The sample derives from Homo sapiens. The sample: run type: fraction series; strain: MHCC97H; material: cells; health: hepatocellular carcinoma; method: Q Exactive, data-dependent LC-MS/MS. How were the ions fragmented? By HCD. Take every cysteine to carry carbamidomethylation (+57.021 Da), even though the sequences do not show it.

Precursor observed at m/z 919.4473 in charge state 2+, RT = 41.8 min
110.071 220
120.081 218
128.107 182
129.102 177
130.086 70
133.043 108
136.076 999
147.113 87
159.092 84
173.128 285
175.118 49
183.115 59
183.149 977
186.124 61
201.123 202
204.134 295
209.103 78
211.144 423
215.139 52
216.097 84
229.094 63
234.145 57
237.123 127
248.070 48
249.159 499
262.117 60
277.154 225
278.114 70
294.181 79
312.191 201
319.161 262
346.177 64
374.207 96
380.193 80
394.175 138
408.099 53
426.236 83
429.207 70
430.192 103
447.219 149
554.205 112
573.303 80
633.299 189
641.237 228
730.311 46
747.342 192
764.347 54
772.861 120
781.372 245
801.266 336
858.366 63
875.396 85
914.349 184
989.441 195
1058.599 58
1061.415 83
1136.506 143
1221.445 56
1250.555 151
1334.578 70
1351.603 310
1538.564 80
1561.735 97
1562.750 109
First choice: YLPITNFNQNWQDGK, near certain
Modifications: none | Share of listed intensity explained: 71% | Bonds covered: 13 of 14 | Protein's organism: Homo sapiens | Measured neutral mass: 1836.880 Da | Residues whose order the peaks leave open: Y1-L2
Fragment annotation: immonium Y at 136.076, internal-LP-CO at 183.149, a2 at 249.159, internal-LP at 211.144, y11 at 1351.603, y2 at 204.134, y3 at 319.161, y13++ at 781.372, b2 at 277.154, immonium F at 120.081, internal-PIT at 312.191, y8 at 989.441, y6 at 747.342, y5 at 633.299, y1-H2O at 129.102, y10 at 1250.555, y4 at 447.219, y9 at 1136.506, y13-NH3++ at 772.861, y13 isotope at 1562.750, y4-NH3 at 430.192, y13 at 1561.735, b3 at 374.207, y1 at 147.113, y7 at 875.396, immonium W at 159.092, internal-TN at 216.097, internal-PITN at 426.236, internal-PITNF at 573.303, internal-PIT-H2O at 294.181, y4-H2O at 429.207, y1-NH3 at 130.086, y11-NH3 at 1334.578, y7-NH3 at 858.366, y2-H2O at 186.124, internal-NF at 262.117, internal-IT at 215.139, y6-NH3 at 730.311